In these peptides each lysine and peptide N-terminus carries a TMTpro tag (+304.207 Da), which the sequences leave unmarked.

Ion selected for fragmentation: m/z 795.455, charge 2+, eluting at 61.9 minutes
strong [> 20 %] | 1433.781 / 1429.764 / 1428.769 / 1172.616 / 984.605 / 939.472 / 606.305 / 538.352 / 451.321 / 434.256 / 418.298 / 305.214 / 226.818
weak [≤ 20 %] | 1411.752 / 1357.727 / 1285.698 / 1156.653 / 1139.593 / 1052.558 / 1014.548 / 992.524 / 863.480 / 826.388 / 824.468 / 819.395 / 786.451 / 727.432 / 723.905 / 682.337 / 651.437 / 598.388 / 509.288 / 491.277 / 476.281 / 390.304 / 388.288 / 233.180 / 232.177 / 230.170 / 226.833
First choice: LGTSAEEFK
Conf.: 99%
Modified residues: only the fixed ones; Molecular formula: C59[13C]14H118N12[15N]4O22; Matched intensity: 24%; Species: Bdellovibrio bacteriovorus; Measured neutral mass: 1588.895 Da
Explained peaks: 305.214 [cleaved tag] | 390.304 [a1] | 418.298 [b1] | 451.321 [y1] | 598.388 [y2] | 727.432 [y3] | 786.451 [prec-H2O++] | 863.480 [b6] | 992.524 [b7] | 1014.548 [y6] | 1139.593 [b8] | 1172.616 [y8]

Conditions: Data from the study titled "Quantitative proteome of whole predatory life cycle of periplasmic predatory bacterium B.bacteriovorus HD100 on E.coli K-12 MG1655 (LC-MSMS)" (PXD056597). Organism: Bdellovibrio bacteriovorus HD100. The sample: strain: HD100 and K-12 MG1655; material: cell pellet; genotype: wild type; medium: Ca/HEPES buffer. The protease here was trypsin. Instrument | Orbitrap Fusion Lumos.